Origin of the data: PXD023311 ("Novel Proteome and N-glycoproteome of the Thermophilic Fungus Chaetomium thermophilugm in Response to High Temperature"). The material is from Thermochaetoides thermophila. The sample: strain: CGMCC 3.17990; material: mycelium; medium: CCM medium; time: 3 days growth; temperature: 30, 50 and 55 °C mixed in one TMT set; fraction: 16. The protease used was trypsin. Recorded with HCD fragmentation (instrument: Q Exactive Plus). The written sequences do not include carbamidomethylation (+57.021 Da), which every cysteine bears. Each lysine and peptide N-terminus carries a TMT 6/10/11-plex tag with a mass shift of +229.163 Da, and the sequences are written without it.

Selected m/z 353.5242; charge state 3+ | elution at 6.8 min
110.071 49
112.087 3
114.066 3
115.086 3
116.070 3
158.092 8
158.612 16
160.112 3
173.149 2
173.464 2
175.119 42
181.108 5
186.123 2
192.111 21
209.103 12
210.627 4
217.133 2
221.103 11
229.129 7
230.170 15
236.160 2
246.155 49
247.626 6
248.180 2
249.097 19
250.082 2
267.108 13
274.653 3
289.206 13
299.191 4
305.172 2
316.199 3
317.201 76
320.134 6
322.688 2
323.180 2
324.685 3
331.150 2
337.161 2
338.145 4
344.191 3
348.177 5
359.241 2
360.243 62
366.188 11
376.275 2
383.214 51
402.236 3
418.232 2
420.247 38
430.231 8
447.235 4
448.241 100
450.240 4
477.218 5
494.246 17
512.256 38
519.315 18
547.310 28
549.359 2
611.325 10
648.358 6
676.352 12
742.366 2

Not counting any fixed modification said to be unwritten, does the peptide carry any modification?
Modifications to report: none.

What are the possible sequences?
SMVEHAR
P(correct): 0.99

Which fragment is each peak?
175.119 [y1], 246.155 [y2], 383.214 [y3], 192.111 [y3²⁺], 512.256 [y4], 611.325 [y5], 742.366 [y6], 317.201 [b1], 448.241 [b2], 547.310 [b3], 676.352 [b4], 158.092 [y1-NH3], 229.129 [y2-NH3], 366.188 [y3-NH3], 494.246 [y4-H2O], 247.626 [y4-H2O²⁺], 430.231 [b2-H2O], 289.206 [a1], 420.247 [a2], 519.315 [a3], 648.358 [a4], 181.108 [internal HA-CO], 209.103 [internal HA], 249.097 [internal EH-H2O], 267.108 [internal EH], 320.134 [internal EHA-H2O], 338.145 [internal EHA], 110.071 [Imm-H], 112.087 [Imm-R-NH3], 230.170 [cleaved tag]

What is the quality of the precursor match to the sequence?
The computed m/z is 353.5253; the error is therefore -3.2 ppm.

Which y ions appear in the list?
y1, y2, y3, y4, y5 and y6.